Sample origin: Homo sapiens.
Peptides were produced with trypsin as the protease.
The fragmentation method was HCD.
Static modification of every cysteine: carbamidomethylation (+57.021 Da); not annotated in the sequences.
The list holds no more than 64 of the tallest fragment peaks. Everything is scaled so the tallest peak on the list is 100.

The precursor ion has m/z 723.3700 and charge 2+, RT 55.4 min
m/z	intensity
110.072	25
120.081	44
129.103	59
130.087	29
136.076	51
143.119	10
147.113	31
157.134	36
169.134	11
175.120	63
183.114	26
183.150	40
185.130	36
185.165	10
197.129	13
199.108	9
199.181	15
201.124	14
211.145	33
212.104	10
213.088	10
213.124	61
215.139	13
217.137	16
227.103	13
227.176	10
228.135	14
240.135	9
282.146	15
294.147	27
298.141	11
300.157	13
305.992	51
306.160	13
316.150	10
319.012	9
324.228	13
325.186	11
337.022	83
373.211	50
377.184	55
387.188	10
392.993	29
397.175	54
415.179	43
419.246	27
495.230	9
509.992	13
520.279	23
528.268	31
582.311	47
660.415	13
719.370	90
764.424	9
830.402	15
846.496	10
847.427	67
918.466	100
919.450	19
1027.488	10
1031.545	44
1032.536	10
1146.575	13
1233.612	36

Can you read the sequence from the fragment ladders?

For the precursor at m/z 723.3700 in charge state 2+, the neutral mass is 1444.725 Da.

The y series goes from the C-terminus, and its starting value is water plus a proton (19.018):
y1 175.120: +156.102 = R
y2 306.160: +131.040 = M
y3 419.246: +113.086 = L/I
y4 582.311: +163.065 = Y
y5 719.370: +137.059 = H
y6 847.427: +128.057 = Q
y7 918.466: +71.039 = A
y8 1031.545: +113.079 = L/I
y9 1146.575: +115.030 = D
y10 1233.612: +87.037 = S
From the last y ion up to MH+: 212.12 = an unresolved gap

b series | from N-terminus | start H+ (1.007):
b(n) 213.124: +212.117 = an unresolved gap
b(n) 300.157: +87.033 = S
b(n) 415.179: +115.022 = D
b(n) 528.268: +113.089 = L/I
b(n) 1027.488: +499.220 = an unresolved gap
Beyond the last b ion, up to the whole peptide (MH+, less water): 400.23 = an unresolved gap

Partial sequence: [212.117 Da]SDLAQHYLMR. Mass does not tell L from I, so L stands for either.

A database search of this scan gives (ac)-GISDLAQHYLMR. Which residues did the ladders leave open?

212.117 Da is (ac)-GI, whose residues add up to 212.116.
Whole peptide: calculated 1444.713 Da, measured 1444.725.

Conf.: 0.99
Matched peaks: Imm-H (110.072), Imm-Y (136.076), y1 (175.120), int. IS-H2O (183.114), a2 (185.130), int. IS (201.124), b2 (213.124), b3-H2O (282.146), int. ISD-H2O (298.141), b3 (300.157), y2 (306.160), int. ISD (316.150), a4 (387.188), b4-H2O (397.175), b4 (415.179), y3 (419.246), b5 (528.268), y4 (582.311), y5 (719.370), y6-NH3 (830.402), y6 (847.427), y7 (918.466), b9 (1027.488), y8 (1031.545), y9 (1146.575), y10 (1233.612)